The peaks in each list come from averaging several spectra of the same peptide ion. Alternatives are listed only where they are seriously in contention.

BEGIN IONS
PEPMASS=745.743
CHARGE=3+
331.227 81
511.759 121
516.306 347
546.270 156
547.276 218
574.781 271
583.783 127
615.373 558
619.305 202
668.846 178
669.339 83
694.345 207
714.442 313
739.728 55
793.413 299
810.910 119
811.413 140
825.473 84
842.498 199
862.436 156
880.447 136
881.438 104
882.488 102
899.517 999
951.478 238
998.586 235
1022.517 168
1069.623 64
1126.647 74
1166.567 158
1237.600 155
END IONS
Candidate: KGDFVFVSAASGAVGQVVGQLAK (99%)
Elemental formula: C101H163N27O30 | Calculated mass: 2234.2059 Da | Explained intensity: 100% | Bonds covered: 15 of 22
Fragment ions:
ion	m/z
y9	899.52
y6	615.37
y5	516.31
y7	714.44
b7	793.41
b12-18^2+	574.78
b9	951.48
y10	998.59
b5	547.28
b6	694.35
b13^2+	619.31
y8	842.50
b14^2+	668.85
b10	1022.52
b12	1166.57
b8-18	862.44
b11-18^2+	546.27
b13	1237.60
b17^2+ M+1	811.41
b8	880.45
b12^2+	583.78
b10^2+	511.76
b17^2+	810.91
b8 M+1	881.44
y9-17	882.49
y8-17	825.47
b14^2+ M+1	669.34
y3	331.23
y12	1126.65
y11	1069.62
precursor-18^3+	739.73

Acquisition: The biological source of the sample is Zea mays. Fragmentation was carried out by CID.